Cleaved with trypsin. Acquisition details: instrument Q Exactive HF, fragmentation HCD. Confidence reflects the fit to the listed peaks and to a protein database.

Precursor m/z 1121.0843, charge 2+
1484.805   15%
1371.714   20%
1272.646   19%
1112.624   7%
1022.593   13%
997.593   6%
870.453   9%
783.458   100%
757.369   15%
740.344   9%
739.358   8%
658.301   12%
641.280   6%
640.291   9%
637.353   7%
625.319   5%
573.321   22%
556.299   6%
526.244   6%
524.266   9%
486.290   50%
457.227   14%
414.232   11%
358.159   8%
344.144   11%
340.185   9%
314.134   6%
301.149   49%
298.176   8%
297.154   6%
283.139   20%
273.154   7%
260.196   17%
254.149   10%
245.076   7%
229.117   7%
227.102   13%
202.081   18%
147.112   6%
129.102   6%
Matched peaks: y(7) at 783.458, y(4) at 486.290, b(3) at 301.149, y(5) at 573.321, y(12) at 1371.714, b(3)-H2O at 283.139, y(11) at 1272.646, b(2) at 202.081, y(2) at 260.196, b(7) at 757.369, y(13) at 1484.805, int(VIDE) at 457.227, int(PE) at 227.102, b(6) at 658.301, b(4) at 414.232, int(DEV) at 344.144, int(PLSPE) at 524.266, b(7)-NH3 at 740.344, b(8) at 870.453, b(6)-H2O at 640.291, int(PEI) at 340.185, int(PLS) at 298.176, b(7)-H2O at 739.358, int(IDE) at 358.159, int(PLSPEI) at 637.353, y(10) at 1112.624, a(3) at 273.154, int(ID) at 229.117, int(DE) at 245.076, y(5)-NH3 at 556.299, y(9) at 997.593, b(6)-NH3 at 641.280, y(1)-H2O at 129.102, int(SPE) at 314.134, y(1) at 147.112
Match: NSVIDEVIVC[+57.0215]DTIPLSPEIK (firm)
Formula: C98H165N23O34S
Calculated monoisotopic mass: 2240.1610 Da
Precursor mass error: -3.1 ppm
Cleavages seen: 14 of 19